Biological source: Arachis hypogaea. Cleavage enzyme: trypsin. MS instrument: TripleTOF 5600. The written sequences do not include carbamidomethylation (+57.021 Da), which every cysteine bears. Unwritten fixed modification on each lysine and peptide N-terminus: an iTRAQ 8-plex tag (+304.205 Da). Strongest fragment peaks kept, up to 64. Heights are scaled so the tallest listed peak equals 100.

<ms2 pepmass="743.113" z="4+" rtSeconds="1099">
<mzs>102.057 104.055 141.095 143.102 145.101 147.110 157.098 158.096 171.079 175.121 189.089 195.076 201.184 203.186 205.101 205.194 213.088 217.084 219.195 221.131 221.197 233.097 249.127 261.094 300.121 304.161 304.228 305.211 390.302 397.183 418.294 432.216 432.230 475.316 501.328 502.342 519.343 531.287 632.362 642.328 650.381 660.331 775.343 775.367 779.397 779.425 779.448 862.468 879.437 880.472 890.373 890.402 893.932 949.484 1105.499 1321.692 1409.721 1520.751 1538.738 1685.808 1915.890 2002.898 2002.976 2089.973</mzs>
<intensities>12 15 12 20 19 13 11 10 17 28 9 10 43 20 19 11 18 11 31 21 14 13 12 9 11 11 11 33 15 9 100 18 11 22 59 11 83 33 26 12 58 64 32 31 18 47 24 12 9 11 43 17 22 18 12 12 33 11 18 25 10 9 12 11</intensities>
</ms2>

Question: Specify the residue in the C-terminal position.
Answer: R = arginine.

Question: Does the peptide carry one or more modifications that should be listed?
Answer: Modifications to report: none.

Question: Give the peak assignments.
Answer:
- 418.294: b(1)
- 519.343: b(2)
- 660.331: y(5)
- 501.328: b(2)-H2O
- 650.381: b(3)
- 779.425: b(4)
- 890.373: y(7)
- 305.211: tag ion
- 1409.721: y(9)
- 531.287: y(4)
- 775.367: y(6)
- 175.121: y(1)
- 632.362: b(3)-H2O
- 1685.808: y(11)
- 893.932: y(12)(2+)
- 205.101: internal TM-CO
- 949.484: b(6)-H2O
- 1538.738: y(10)
- 432.216: y(3)
- 390.302: a(1)
- 104.055: imm. M
- 233.097: internal TM
- 2002.976: y(14)
- 862.468: b(5)-H2O
- 642.328: y(5)-H2O
- 2089.973: y(15)
- 880.472: b(5)
- 304.161: y(2)
- 1520.751: y(10)-H2O
- 1915.890: y(13)

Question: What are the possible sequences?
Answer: ITMETSSETFESKDDEVQER
Reliability: confident

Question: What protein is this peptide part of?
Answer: CBM20 domain-containing protein (Ahy_B02g061162, A0A445AKG0), residues 389 to 408.

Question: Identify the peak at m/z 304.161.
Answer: Identity of m/z 304.161: y(2) - the last 2 residues (ER), charge 1+.

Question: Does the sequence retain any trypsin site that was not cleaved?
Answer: It contains 1, located after K13.

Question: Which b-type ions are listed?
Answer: b1, b2, b3, b4 and b5.